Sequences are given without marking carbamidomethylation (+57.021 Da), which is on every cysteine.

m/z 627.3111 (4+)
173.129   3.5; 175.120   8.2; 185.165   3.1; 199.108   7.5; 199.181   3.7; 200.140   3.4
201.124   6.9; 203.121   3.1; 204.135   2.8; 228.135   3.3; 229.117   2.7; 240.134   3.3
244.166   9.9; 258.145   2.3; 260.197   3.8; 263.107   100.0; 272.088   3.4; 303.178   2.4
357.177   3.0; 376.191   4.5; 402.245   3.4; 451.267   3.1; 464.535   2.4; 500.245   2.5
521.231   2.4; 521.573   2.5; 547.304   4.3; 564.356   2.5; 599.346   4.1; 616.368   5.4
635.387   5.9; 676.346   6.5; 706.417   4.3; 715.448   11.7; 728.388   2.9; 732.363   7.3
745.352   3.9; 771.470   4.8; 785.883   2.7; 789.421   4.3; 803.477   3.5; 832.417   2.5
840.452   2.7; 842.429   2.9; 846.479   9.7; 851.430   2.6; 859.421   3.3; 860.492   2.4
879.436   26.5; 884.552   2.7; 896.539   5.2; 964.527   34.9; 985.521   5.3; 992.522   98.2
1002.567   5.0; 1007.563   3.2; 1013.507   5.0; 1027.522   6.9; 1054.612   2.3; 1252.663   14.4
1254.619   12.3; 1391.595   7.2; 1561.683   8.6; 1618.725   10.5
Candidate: IYNHPPHPTMSVDEVLEMLQR
Confidence: 0.90
PTMs: none
Elemental formula: C110H172N30O33S2
Calculated mass: 2505.2145 Da
Bonds covered: 8 of 20
Source protein: CCR4-NOT transcription complex subunit 1 (cnot1, A1A5H6)
Residues whose order the peaks leave open: I1-H7, P8-D13, M18-L19
Labelled peaks: y1 (175.12) | y2 (303.18) | y4 (547.30) | y5 (676.35) | b13 2+ (745.35) | y6 (789.42) | b7 (859.42) | b14 (1618.73)

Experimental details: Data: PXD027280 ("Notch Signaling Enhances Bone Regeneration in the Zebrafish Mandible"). The sample comes from Danio rerio. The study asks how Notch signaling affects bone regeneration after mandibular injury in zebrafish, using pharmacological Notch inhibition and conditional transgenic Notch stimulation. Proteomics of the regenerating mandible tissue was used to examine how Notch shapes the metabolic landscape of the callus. Recorded for this sample: material: regenerating mandible tissue. Digested with trypsin. Spectra were acquired on Q Exactive HF. The peak lists were processed by MaxQuant, which moves fragments of known charge to their 1+ m/z.